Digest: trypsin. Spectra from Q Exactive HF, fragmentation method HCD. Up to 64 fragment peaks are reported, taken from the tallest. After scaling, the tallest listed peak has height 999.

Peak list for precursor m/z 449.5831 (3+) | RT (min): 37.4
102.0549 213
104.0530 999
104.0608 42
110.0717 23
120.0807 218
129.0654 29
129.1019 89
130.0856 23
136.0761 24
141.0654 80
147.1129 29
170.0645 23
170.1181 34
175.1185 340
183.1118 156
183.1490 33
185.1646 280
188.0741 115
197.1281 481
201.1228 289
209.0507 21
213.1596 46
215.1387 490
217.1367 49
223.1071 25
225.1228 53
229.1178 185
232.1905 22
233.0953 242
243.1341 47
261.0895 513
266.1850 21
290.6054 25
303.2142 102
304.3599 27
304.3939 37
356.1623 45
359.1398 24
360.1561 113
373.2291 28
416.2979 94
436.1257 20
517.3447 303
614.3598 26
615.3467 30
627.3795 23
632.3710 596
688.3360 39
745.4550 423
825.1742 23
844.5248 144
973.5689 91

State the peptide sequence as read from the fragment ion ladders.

Precursor: m/z 449.5831; charge: 3+; neutral mass: 1345.727 Da.

Start at 19.018 (water plus a proton) and follow the y series from the C-terminus:
y1 175.1185: +156.1007 = R
y2 303.2142: +128.0957 = K
y3 416.2979: +113.0837 = L/I
y4 517.3447: +101.0468 = T
y5 632.3710: +115.0263 = D
y6 745.4550: +113.0840 = L/I
y7 844.5248: +99.0698 = V
y8 973.5689: +129.0441 = E
Delta mass, final y ion to intact peptide (MH+): 373.17 = an open gap

Result: {373.17}EVLDTLKR, incomplete where a mass is shown. Mass does not tell L from I, so L stands for either.

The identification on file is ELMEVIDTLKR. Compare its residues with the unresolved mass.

- ELM: calculated 373.167, observed 373.17
Calculated mass 1345.728 Da; observed 1345.727 Da.

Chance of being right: 99%
Ion assignments:
| m/z | ion |
|---|---|
| 104.0530 | M immonium |
| 632.3710 | y5 |
| 261.0895 | internal ME |
| 215.1387 | a2 |
| 745.4550 | y6 |
| 175.1185 | y1 |
| 517.3447 | y4 |
| 201.1228 | internal EV-CO |
| 185.1646 | internal VI-CO |
| 233.0953 | internal ME-CO |
| 102.0549 | a1 |
| 229.1178 | internal EV |
| 844.5248 | y7 |
| 360.1561 | internal MEV |
| 303.2142 | y2 |
| 416.2979 | y3 |
| 973.5689 | y8 |
| 225.1228 | b2-H2O |
| 243.1341 | b2 |
| 213.1596 | internal VI |
| 356.1623 | b3-H2O |
| 615.3467 | y5-NH3 |
| 373.2291 | y6++ |
| 614.3598 | y5-H2O |